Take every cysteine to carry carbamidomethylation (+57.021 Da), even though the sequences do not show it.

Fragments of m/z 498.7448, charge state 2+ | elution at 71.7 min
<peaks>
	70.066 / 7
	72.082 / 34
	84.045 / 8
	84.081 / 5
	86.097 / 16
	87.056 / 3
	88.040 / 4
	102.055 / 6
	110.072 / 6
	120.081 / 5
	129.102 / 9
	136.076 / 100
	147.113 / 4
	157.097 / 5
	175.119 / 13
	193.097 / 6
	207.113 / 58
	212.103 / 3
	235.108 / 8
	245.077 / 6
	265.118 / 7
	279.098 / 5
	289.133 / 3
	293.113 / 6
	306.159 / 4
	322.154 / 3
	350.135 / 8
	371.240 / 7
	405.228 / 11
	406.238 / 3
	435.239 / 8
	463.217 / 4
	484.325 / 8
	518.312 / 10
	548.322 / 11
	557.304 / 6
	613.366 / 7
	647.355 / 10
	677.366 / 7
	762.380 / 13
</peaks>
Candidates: {"AYDEIVMR": 0.99}
Precursor error: +0.4 ppm; Explained intensity: 71%; Bonds covered: 6 of 7; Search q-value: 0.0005; From protein: Thiaminase II (tenA, A0AAE7P8M3); Protein's organism: Helicobacter pylori; Precursor neutral mass: 995.475 Da; Order not fixed by the main ion series: A1-Y2
Fragment ions: [(72.082, "Imm-V"), (84.045, "Imm-E-H2O"), (86.097, "Imm-L/I"), (88.040, "Imm-D"), (102.055, "Imm-E"), (136.076, "Imm-Y"), (175.119, "y1"), (207.113, "a2"), (235.108, "b2"), (245.077, "internal DE"), (279.098, "internal YD"), (289.133, "y2-NH3"), (306.159, "y2"), (350.135, "b3"), (405.228, "y3"), (518.312, "y4"), (647.355, "y5"), (762.380, "y6")]

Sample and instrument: Sample details: organism: Helicobacter pylori. The protein sample was treated with trypsin for digestion.